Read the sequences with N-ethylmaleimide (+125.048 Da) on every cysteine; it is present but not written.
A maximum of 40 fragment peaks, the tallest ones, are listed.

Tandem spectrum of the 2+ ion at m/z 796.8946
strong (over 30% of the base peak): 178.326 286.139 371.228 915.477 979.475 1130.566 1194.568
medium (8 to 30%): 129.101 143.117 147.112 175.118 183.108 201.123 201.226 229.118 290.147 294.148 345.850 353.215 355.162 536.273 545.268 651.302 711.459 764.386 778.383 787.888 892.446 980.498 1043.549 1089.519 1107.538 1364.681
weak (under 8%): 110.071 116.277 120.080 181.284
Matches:
* LDGLSQSQIDELM(ox)K [0.99]
Modifications: oxidation on M13
Monoisotopic mass: 1591.7763 Da
Precursor error: -1.1 ppm
Explained intensity: 68%
Backbone bonds with an ion: 11 of 13
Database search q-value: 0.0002
Measured neutral mass: 1591.775 Da
Order not shown by the fragments: L1-D2, E11-L12
Fragment ions: y1-H2O = 129.101 | y1 = 147.112 | a2 = 201.123 | b2 = 229.118 | b3 = 286.139 | y2 = 294.148 | y4 = 536.273 | y9-H2O(2+) = 545.268 | y5 = 651.302 | y6 = 764.386 | parent-H2O(2+) = 787.888 | y7 = 892.446 | y8-CH4SO = 915.477 | y8 = 979.475 | y9-H2O = 1089.519 | y9 = 1107.538 | y10-CH4SO = 1130.566 | y10 = 1194.568 | y12 = 1364.681

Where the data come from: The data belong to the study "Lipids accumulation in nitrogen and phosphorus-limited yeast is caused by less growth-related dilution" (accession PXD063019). Organisms in this study: Yarrowia lipolytica and Rhodotorula toruloides. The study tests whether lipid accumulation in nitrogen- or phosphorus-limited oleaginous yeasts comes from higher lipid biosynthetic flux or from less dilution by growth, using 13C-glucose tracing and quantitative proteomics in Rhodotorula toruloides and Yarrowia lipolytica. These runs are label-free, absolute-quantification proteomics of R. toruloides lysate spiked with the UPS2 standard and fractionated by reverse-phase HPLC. The sample: strain: IFO0880; material: cells; method: label-free data-dependent acquisition, Orbitrap Fusion Lumos. Protein digestion was performed with trypsin. Fragmentation was carried out by HCD.